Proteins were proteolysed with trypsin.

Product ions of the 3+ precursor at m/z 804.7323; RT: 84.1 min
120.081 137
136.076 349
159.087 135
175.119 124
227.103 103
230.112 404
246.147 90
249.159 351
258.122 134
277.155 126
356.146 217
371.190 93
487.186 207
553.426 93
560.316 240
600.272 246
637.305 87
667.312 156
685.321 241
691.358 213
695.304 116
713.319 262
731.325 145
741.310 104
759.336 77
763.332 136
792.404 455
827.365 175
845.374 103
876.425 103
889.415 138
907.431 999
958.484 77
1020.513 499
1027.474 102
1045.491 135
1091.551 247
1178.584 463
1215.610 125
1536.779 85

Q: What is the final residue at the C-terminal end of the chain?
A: It is arginine (R).

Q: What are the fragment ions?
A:
mz,ion
136.076,Y immonium
175.119,y1
227.103,internal PE
249.159,a2
277.155,b2
356.146,internal PEE
487.186,internal PEEM
560.316,y5
600.272,internal PEEMI
691.358,y6
763.332,b6
792.404,y7
876.425,b7
889.415,y8-H2O
907.431,y8
1020.513,y9
1091.551,y10
1178.584,y11
1536.779,y15

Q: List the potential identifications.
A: IYPEEMISTGISAIDTMNSIAR
Confidence: very high, 99%
Close rivals: none in contention

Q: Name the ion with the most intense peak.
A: For m/z 907.431, the assignment is y8: the last 8 residues (DTMNSIAR), charge 1+.